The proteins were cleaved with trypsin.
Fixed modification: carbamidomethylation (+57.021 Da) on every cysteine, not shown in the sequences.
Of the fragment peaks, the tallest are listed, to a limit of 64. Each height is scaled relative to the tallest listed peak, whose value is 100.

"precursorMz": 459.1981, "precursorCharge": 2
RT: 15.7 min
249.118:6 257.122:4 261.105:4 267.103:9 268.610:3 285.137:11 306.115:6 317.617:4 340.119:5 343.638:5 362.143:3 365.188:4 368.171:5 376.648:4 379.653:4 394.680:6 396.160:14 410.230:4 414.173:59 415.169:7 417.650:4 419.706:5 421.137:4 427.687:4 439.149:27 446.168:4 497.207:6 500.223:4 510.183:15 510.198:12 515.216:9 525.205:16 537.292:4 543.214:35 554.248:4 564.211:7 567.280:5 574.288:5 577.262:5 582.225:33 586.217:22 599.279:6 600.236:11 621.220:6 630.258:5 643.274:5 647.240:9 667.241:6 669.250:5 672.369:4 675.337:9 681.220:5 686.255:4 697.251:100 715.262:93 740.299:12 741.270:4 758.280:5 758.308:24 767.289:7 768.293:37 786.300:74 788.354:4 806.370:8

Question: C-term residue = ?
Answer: That is leucine or isoleucine (L/I).

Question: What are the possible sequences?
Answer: EFHEGDAI (firm, 99%)

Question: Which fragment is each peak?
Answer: y7 788.35; y7^2 394.68; b3 414.17; b4 543.21; b5 600.24; b6 715.26; b7 786.30; b3-18 396.16; b4-18 525.21; b5-18 582.23; b6-18 697.25; b7-18 768.29; a2 249.12; a7 758.31

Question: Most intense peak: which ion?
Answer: Peak m/z 697.251 -> b6-18: the first 6 residues (EFHEGD), charge 1+ after loss of water.

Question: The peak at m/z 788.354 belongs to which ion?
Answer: That's y7 at m/z 788.354, in other words the last 7 residues (FHEGDAI), charge 1+.

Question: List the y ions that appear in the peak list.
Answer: y7.

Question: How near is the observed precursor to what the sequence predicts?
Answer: Calc. m/z 459.2036, error -12.0 ppm.